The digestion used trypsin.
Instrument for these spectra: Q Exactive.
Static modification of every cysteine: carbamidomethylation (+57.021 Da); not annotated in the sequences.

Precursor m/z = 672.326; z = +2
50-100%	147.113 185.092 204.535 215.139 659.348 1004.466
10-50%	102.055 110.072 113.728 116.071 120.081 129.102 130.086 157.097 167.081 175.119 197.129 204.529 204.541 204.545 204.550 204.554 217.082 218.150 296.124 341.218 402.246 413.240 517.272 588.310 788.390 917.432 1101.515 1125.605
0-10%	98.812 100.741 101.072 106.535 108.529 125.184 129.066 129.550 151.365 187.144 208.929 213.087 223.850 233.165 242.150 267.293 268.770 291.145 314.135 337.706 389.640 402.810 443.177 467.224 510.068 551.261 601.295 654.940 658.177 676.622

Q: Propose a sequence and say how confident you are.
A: EIPSEEAADQVR
Estimated confidence: 0.99

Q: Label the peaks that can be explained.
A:
mz,ion
215.139,a2
1004.466,y9
659.348,y6
175.119,y1
588.310,y5
917.432,y8
788.390,y7
1101.515,y10
402.246,y3
102.055,a1
296.124,PSE-H2O internal
517.272,y4
314.135,PSE internal
443.177,PSEE internal
101.072,imm. Q
551.261,y10++

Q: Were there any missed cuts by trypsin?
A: No, none.